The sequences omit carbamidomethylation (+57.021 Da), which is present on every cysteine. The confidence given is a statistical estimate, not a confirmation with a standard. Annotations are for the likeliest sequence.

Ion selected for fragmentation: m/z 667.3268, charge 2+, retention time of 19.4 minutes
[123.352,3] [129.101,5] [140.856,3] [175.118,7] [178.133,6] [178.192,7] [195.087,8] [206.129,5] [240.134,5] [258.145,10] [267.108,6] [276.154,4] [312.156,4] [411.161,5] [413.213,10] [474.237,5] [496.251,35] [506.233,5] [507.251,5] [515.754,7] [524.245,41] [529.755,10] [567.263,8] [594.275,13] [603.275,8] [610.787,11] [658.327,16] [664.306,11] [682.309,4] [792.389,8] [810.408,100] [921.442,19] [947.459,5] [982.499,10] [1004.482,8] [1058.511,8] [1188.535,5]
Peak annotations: {"129.101": "y1-H2O", "195.087": "internal GH", "258.145": "y2-H2O", "267.108": "internal HE", "276.154": "y2", "312.156": "b3-H2O", "411.161": "internal SEGH", "413.213": "y3", "474.237": "y8++", "496.251": "a5", "506.233": "b5-H2O", "524.245": "b5", "529.755": "b10++", "567.263": "y10++", "594.275": "b11++", "610.787": "y11++", "658.327": "parent-H2O++", "664.306": "internal PTAQHE", "792.389": "y7-H2O", "810.408": "y7", "921.442": "b9", "947.459": "y8", "1004.482": "y9", "1058.511": "b10"}
Best candidate: LSEGHPTAQHEK
Match probability: 0.99
Formula: C56H88N18O20 | Intensity explained: 83% | Backbone bonds with an ion: 8 of 11 | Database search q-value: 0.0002 | Protein: Very long-chain specific acyl-CoA dehydrogenase, mitochondrial (ACADVL, P49748) | Protein positions: 589-600 | Organism: Homo sapiens | Neutral mass: 1332.639 Da | Cleavage: one end was not made by the enzyme

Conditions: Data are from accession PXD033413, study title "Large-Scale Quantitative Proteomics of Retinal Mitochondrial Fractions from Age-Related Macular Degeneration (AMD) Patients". The analysed material came from Homo sapiens. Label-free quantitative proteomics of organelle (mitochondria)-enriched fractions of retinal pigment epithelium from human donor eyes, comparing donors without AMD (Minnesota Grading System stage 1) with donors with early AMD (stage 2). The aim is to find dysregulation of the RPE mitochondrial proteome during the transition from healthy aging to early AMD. Recorded for this sample: material: retinal pigment epithelium, organelle-enriched fraction; clinical group: early AMD (Minnesota Grading System stage 2). The digest was prepared with trypsin. What were the spectra measured on? Orbitrap Fusion Lumos.